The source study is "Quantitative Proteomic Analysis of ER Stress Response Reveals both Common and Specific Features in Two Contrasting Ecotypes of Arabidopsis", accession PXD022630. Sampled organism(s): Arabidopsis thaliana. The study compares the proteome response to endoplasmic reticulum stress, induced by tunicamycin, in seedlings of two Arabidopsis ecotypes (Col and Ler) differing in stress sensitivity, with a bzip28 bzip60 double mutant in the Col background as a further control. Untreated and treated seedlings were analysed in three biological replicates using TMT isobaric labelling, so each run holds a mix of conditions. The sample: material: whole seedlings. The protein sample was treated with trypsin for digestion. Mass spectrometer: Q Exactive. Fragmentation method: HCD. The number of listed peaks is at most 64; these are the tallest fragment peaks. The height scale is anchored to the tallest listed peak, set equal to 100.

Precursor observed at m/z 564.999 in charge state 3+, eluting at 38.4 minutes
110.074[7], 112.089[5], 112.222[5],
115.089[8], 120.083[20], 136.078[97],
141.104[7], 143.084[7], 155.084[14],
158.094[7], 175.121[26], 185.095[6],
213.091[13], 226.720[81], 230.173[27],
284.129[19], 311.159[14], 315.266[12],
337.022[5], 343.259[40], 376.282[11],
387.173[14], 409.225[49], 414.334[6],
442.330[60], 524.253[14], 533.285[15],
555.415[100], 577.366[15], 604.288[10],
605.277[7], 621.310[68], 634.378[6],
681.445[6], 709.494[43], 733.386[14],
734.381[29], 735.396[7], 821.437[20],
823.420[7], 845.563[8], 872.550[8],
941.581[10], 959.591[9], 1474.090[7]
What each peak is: {"y(1) +R": 175.121, "y(3) +AY": 409.225, "y(4) +D": 524.253, "y(5) +P": 621.310, "y(5)^2+": 311.159, "y(6) +L": 734.381, "y(7) +S": 821.437, "b(1) +(+229.16)-I": 343.259, "b(2) +V": 442.330, "b(3) +L": 555.415, "b(5) +PG": 709.494, "b(6) +Y": 872.550, "b(7) +S": 959.591, "y(1)-NH3": 158.094, "y(5)-NH3": 604.288, "b(7)-H2O": 941.581, "a(1)": 315.266, "a(2)": 414.334, "internal-PG": 155.084, "internal-PD-CO": 185.095, "internal-PD": 213.091, "internal-PDA": 284.129, "R-NH3 immonium": 112.089, "Y immonium": 136.078, "intact tag": 230.173, "y(6) 13C": 735.396}
Candidate sequences:
1) (+229.16)-IVLPGYSLPDAYR	0.99
Chemical formula: C77[13C]4H126N17[15N]O21
Bond coverage: 10 of 12
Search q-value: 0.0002
Observed mass: 1691.975 Da
Stretches of unproven order: P4-G5, A11-Y12